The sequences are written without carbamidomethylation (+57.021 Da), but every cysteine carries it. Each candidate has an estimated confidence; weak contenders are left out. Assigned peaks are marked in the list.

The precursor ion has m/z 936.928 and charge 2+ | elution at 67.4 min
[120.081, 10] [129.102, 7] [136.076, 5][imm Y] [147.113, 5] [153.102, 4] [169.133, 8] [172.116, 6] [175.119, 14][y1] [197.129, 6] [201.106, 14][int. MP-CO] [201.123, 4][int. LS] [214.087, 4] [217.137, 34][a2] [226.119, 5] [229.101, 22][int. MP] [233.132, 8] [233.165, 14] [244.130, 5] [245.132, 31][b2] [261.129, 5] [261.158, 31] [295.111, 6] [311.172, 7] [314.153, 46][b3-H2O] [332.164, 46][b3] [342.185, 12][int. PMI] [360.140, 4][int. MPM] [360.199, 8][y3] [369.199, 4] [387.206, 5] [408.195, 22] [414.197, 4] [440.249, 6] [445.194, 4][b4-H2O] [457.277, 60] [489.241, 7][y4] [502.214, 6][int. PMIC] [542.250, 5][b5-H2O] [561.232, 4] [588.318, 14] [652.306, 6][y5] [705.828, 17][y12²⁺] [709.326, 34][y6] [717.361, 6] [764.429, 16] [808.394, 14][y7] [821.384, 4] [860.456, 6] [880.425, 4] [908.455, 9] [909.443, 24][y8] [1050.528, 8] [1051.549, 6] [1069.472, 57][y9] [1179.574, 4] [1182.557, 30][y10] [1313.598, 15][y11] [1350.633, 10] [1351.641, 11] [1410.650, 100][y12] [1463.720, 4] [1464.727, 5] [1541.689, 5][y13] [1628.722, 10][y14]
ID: MLSMPMICTVGYEANR [99%]
Modified residues: only the fixed ones; Molecular formula: C78H129N21O24S4; Calculated monoisotopic mass: 1871.8402 Da; Intensity explained: 63%; Bond coverage: 13 of 15; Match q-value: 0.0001; Neutral mass: 1871.841 Da
Another precursor seems to contribute: LFM[+15.9949]LGNEIGYEMPVNK, charge 2, m/z 935.96; its peaks: 147.113: y1; 261.158: b2; 408.195: b3; 457.277: y4; 588.318: y5; 717.361: y6; 821.384: b7; 880.425: y7; 1050.528: y9; 1179.574: y10; 1350.633: y12; 1463.720: y13

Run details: Proteins were cut into peptides with trypsin. Spectra were recorded on Orbitrap Exploris 480 using HCD fragmentation.